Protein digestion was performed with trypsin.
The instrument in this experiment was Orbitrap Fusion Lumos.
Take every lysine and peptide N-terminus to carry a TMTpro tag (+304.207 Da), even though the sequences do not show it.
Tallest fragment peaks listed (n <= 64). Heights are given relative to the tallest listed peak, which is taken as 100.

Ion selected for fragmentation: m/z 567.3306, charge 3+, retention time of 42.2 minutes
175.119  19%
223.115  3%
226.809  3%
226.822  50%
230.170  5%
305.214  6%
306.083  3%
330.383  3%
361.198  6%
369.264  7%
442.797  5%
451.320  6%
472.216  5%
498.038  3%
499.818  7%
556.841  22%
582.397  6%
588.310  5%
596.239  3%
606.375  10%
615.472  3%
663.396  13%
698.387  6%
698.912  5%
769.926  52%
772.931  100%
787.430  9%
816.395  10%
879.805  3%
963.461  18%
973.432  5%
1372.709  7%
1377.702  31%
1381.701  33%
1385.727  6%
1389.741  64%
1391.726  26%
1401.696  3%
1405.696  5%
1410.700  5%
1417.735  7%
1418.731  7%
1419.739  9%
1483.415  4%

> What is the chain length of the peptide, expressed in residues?
Residue count: 10.

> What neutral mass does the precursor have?
1698.970 Da; that is (m/z − 1.00728) times 3.

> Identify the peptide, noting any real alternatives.
KFGGNVNAER [very high]

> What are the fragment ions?
m/z 556.841: b5^2+
m/z 175.119: y1
m/z 963.461: y9
m/z 663.396: b7^2+
m/z 606.375: b6^2+
m/z 816.395: y8
m/z 499.818: b4^2+
m/z 369.264: b1^2+
m/z 305.214: intact tag
m/z 698.912: b8^2+
m/z 588.310: y5
m/z 442.797: b2^2+
m/z 472.216: y4-17